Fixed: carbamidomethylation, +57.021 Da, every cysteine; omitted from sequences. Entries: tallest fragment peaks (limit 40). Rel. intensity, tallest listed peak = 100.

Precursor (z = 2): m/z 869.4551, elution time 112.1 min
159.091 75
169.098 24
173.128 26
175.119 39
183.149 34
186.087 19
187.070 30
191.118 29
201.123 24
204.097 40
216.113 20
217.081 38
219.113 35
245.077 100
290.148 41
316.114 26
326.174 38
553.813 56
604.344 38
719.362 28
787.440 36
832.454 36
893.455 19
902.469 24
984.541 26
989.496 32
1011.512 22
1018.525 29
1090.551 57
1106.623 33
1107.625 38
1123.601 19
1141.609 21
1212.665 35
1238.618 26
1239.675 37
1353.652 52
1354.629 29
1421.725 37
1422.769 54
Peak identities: {"y2": 204.097, "y9": 984.541, "y11": 1212.665, "y13": 1422.769, "b2": 245.077, "b3": 316.114, "b9": 1011.512, "b13": 1421.725, "y2-H2O": 186.087, "y2-NH3": 187.070, "b10-H2O": 1090.551, "a2": 217.081}
What it could be:
1. DEAPLDLTRPAIELAN 0.90
Theoretical neutral mass: 1736.8945 Da
Error: +0.7 ppm
Intensity explained: 34%
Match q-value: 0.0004
From protein: Methionyl-tRNA formyltransferase (fmt, Q1LHE0)
Residues: 235-250
Precursor neutral mass: 1736.896 Da
Cleavage: one end was not made by the enzyme

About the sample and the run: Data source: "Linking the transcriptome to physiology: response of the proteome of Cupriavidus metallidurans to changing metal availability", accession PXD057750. Sample species: Cupriavidus metallidurans CH34. Experimental condition: medium: Tris-buffered mineral salt medium with sodium gluconate. The protein sample was treated with trypsin for digestion. Instrument: Orbitrap Exploris 480; fragmentation: HCD.